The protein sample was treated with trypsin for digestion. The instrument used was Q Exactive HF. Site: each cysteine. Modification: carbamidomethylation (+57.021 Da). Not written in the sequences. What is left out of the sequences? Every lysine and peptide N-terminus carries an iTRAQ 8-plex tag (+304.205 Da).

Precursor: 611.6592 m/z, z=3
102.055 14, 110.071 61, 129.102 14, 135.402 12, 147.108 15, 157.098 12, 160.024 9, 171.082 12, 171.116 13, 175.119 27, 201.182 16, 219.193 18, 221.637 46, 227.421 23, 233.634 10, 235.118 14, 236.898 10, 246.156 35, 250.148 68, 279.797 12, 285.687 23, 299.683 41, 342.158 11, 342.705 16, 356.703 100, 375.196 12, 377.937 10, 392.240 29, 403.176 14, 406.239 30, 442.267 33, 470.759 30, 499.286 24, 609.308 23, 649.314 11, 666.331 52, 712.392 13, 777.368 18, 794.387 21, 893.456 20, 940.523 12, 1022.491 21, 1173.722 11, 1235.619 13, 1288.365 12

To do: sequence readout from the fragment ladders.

From precursor m/z 611.6592 and charge 3+, the neutral mass comes to 1831.956 Da.

Start at 19.018 (water plus a proton) and follow the y series from the C-terminus:
y1 175.119: +156.101 = R
y2 246.156: +71.037 = A
y3 375.196: +129.040 = E
y5 609.308: +234.112 = possibly A + Y, or F + S, or H + P (order not shown)
y6 666.331: +57.023 = G
y7 794.387: +128.056 = Q
y8 893.456: +99.069 = V
y9 1022.491: +129.035 = E
y11 1235.619: +213.128 = possibly G + R, or N + V (order not shown)
What remains between the final y ion and the whole peptide (MH+)? 597.34 = residues left unassigned

b series | from N-terminus | start H+ (1.007):
b1 442.267: +441.260 = H with the terminal +304.21
b2 499.286: +57.019 = G
b4 712.392: +213.106 = possibly G + R, or N + V (order not shown)
b6 940.523: +228.131 = possibly D + L/I, or E + V (order not shown)

Across the two ladders, b 499.286 to the complement of y 1235.619: 99.07 = V
Across the two ladders, b 712.392 to the complement of y 1235.619: 114.04 = N
Across the two ladders, b 712.392 to the complement of y 1022.491: 99.09 = V

These singly charged ions give only part of the sequence: HGVNVEVQG[gap 234.112]EAR.

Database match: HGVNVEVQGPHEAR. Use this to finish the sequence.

PH weighs 234.112, for the gap of 234.112.
The peptide's calculated mass is 1831.960 Da.

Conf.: near certain
Identified fragments:
175.119	y1
246.156	y2
375.196	y3
609.308	y5
666.331	y6
794.387	y7
893.456	y8
1022.491	y9
1235.619	y11
442.267	b1
221.637	b1^2
499.286	b2
250.148	b2^2
299.683	b3^2
712.392	b4
356.703	b4^2
406.239	b5^2
940.523	b6
470.759	b6^2
649.314	y6-NH3
777.368	y7-NH3
129.102	internal GV-CO
157.098	internal GV
235.118	internal PH
102.055	E immonium
110.071	H immonium